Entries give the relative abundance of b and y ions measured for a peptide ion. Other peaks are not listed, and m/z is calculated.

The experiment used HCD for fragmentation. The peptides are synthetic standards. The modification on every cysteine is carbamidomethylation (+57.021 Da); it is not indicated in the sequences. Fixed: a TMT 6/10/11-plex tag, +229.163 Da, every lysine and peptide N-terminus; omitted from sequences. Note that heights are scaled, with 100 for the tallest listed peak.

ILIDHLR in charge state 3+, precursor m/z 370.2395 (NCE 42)
<175.119, 45> <y1>
<213.135, 9> <y3++>
<288.203, 29> <y2>
<343.254, 100> <b1>
<425.262, 30> <y3>
<456.338, 36> <b2>
<540.289, 9> <y4>
<569.422, 2> <b3>
<653.373, 1> <y5>
<684.449, 2> <b4>

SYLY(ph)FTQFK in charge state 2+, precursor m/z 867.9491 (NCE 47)
<317.202, 100> <b1>
<376.276, 36> <y1>
<450.263, 3> <y5++>
<480.266, 82> <b2>
<523.344, 22> <y2>
<593.350, 47> <b3>
<651.403, 7> <y3>
<752.450, 7> <y4>
<836.379, 14> <b4>
<899.519, 3> <y5>
<983.448, 3> <b5>

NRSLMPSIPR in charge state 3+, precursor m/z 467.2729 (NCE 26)
<175.119, 22> <y1>
<250.661, 22> <b2++>
<272.172, 8> <y2>
<285.174, 39> <y5++>
<294.177, 15> <b3++>
<385.256, 3> <y3>
<416.239, 33> <b5++>
<464.765, 5> <b6++>
<472.288, 13> <y4>
<508.281, 37> <b7++>
<564.823, 63> <b8++>
<569.341, 100> <y5>
<613.350, 14> <b9++>
<700.381, 15> <y6>
<813.465, 12> <y7>
<831.471, 6> <b5>
<900.497, 11> <y8>
<1015.556, 4> <b7>
<1128.640, 2> <b8>

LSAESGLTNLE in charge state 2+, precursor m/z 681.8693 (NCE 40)
<148.060, 10> <y1>
<261.145, 15> <y2>
<343.254, 17> <b1>
<430.286, 17> <b2>
<501.323, 25> <b3>
<630.366, 40> <b4>
<717.398, 29> <b5>
<774.419, 100> <b6>
<887.504, 24> <b7>
<988.551, 7> <b8>
<1102.594, 8> <b9>

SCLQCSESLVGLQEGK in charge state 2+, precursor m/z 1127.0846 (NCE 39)
<317.202, 36> <b1>
<376.276, 37> <y1>
<433.297, 100> <y2>
<477.233, 76> <b2>
<562.340, 82> <y3>
<590.317, 48> <b3>
<690.398, 61> <y4>
<718.376, 61> <b4>
<803.482, 18> <y5>
<860.504, 82> <y6>
<878.406, 25> <b5>
<959.572, 28> <y7>
<965.438, 16> <b6>
<1072.656, 10> <y8>
<1094.481, 28> <b7>
<1159.688, 14> <y9>
<1181.513, 42> <b8>
<1288.731, 4> <y10>
<1294.597, 21> <b9>
<1375.763, 7> <y11>
<1393.665, 12> <b10>
<1450.687, 9> <b11>
<1535.794, 6> <y12>
<1563.771, 2> <b12>
<1663.852, 2> <y13>

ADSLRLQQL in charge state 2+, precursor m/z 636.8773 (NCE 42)
<132.102, 15> <y1>
<260.160, 15> <y2>
<301.207, 31> <b1>
<386.729, 64> <b5++>
<388.219, 5> <y3>
<416.234, 100> <b2>
<443.271, 5> <b6++>
<503.266, 85> <b3>
<507.301, 22> <b7++>
<571.330, 13> <b8++>
<616.350, 44> <b4>
<657.404, 7> <y5>
<770.488, 5> <y6>
<772.451, 2> <b5>
<857.520, 67> <y7>
<885.536, 5> <b6>
<972.547, 15> <y8>

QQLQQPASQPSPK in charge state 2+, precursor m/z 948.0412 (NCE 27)
<358.229, 19> <b1>
<376.276, 4> <y1>
<473.328, 82> <y2>
<486.287, 22> <b2>
<560.361, 5> <y3>
<599.371, 27> <b3>
<657.413, 100> <y4>
<727.430, 34> <b4>
<785.472, 8> <y5>
<855.489, 80> <b5>
<872.504, 14> <y6>
<943.541, 4> <y7>
<952.541, 2> <b6>
<1023.578, 8> <b7>
<1040.594, 54> <y8>
<1110.610, 7> <b8>
<1168.652, 7> <y9>
<1238.669, 24> <b9>
<1409.795, 3> <y11>
<1422.754, 7> <b11>
<1537.854, 2> <y12>

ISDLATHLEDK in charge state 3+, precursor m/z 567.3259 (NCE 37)
<343.254, 11> <b1>
<376.276, 47> <y1>
<430.286, 4> <b2>
<435.748, 35> <y5++>
<484.274, 25> <b7++>
<486.272, 7> <y6++>
<491.303, 38> <y2>
<521.790, 1> <y7++>
<540.816, 6> <b8++>
<545.313, 56> <b3>
<578.332, 6> <y8++>
<605.337, 5> <b9++>
<620.345, 100> <y3>
<658.397, 41> <b4>
<662.851, 4> <b10++>
<679.362, 3> <y10++>
<729.434, 60> <b5>
<733.429, 90> <y4>
<830.482, 81> <b6>
<870.488, 14> <y5>
<967.541, 3> <b7>
<971.536, 5> <y6>
<1042.573, 2> <y7>

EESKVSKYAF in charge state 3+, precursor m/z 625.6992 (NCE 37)
<166.086, 11> <y1>
<237.123, 5> <y2>
<359.213, 69> <b1>
<466.776, 45> <b4++>
<488.255, 69> <b2>
<516.310, 42> <b5++>
<559.827, 30> <b6++>
<575.287, 22> <b3>
<650.905, 38> <y7++>
<694.421, 72> <y8++>
<738.455, 4> <b7++>
<757.445, 26> <y4>
<758.942, 80> <y9++>
<844.477, 100> <y5>
<932.545, 12> <b4>
<943.545, 39> <y6>
<1031.614, 11> <b5>
<1118.646, 7> <b6>

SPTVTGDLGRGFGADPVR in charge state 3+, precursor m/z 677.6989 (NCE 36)
<175.119, 26> <y1>
<317.202, 16> <b1>
<371.240, 96> <y3>
<515.303, 5> <b3>
<572.815, 23> <y11++>
<607.341, 4> <b10++>
<614.371, 7> <b4>
<709.385, 3> <b12++>
<715.419, 3> <b5>
<737.896, 1> <b13++>
<761.394, 1> <y7>
<772.440, 2> <b6>
<773.415, 4> <b14++>
<809.421, 3> <y16++>
<818.416, 6> <y8>
<830.928, 100> <b15++>
<857.947, 9> <y17++>
<879.455, 2> <b16++>
<887.467, 23> <b7>
<928.989, 6> <b17++>
<1057.573, 1> <b9>
<1144.622, 1> <y11>